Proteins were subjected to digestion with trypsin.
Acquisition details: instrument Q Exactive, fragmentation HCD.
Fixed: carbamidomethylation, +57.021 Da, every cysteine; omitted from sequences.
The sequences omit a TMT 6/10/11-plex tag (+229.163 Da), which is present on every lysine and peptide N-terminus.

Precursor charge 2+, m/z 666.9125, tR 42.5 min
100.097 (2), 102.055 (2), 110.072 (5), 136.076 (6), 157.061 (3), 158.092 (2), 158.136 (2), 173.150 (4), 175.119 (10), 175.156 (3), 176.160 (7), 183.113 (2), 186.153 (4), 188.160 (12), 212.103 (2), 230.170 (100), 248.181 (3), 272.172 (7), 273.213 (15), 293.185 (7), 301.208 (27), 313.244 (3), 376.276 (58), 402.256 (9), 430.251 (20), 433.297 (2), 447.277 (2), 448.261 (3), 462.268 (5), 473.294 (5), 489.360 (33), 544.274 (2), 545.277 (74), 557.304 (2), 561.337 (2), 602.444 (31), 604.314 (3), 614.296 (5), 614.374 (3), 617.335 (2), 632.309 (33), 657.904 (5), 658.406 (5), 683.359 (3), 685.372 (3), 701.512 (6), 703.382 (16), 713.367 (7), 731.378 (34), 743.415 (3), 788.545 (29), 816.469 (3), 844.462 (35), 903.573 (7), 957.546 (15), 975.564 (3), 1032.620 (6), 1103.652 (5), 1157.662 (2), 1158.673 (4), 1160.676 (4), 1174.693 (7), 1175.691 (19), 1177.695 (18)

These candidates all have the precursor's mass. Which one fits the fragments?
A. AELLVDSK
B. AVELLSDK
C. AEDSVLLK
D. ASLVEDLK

Final answer: C, AEDSVLLK. Ion types: b and y; matched: 6 for A, 4 for B, 14 for C and 7 for D.

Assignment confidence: 99%
Assigned peaks:
230.170: whole tag
545.277: b3
376.276: y1
844.462: b6
731.378: b5
632.309: b4
489.360: y2
602.444: y3
788.545: y5
301.208: b1
430.251: b2
703.382: a5
957.546: b7
273.213: a1
402.256: a2
903.573: y6
713.367: b5-H2O
1032.620: y7
701.512: y4
658.406: p-H2O^2 isotope
614.296: b4-H2O
657.904: p-H2O^2
816.469: a6
604.314: a4
102.055: imm. E